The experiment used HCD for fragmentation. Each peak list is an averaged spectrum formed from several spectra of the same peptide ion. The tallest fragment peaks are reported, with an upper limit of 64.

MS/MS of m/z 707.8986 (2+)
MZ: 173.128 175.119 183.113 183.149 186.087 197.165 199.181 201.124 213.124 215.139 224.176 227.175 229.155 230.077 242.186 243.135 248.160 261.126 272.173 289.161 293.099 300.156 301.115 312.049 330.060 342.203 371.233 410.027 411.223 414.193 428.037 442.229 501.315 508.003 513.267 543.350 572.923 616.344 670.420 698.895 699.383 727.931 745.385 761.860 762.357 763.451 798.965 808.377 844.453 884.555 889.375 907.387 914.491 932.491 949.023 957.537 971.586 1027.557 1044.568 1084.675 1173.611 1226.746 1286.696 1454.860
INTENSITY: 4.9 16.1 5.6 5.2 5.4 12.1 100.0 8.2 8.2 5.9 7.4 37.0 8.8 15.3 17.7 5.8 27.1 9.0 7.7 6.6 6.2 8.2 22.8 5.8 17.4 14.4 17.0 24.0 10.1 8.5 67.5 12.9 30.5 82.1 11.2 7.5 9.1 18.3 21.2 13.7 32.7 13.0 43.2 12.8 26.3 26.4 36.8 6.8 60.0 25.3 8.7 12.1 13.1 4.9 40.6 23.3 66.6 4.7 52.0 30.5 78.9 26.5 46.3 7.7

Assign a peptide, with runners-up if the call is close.
KLESLVEDLVNR, confident

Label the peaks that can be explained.
y1 at 175.12, y2 at 289.16, y4 at 501.32, y5 at 616.34, y6 at 745.39, y7 at 844.45, y8 at 957.54, y9 at 1044.57, y10 at 1173.61, y11 at 1286.70, b2 at 242.19, b3 at 371.23, b6 at 670.42, b8 at 914.49, b2-H2O at 224.18, prec-H2O²⁺ at 698.90, prec-NH3²⁺ at 699.38, LVE internal at 342.20, DLVN internal at 442.23

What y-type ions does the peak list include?
y1, y2, y4, y5, y6, y7, y8, y9, y10 and y11.

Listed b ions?
b2, b3, b6 and b8.

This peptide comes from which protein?
Chaperone protein DnaK (dnaK, P0A6Y8), residues 304 to 315.

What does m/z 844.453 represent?
Ion: y7. m/z: 844.453. Corresponds to the last 7 residues (VEDLVNR), charge 1+.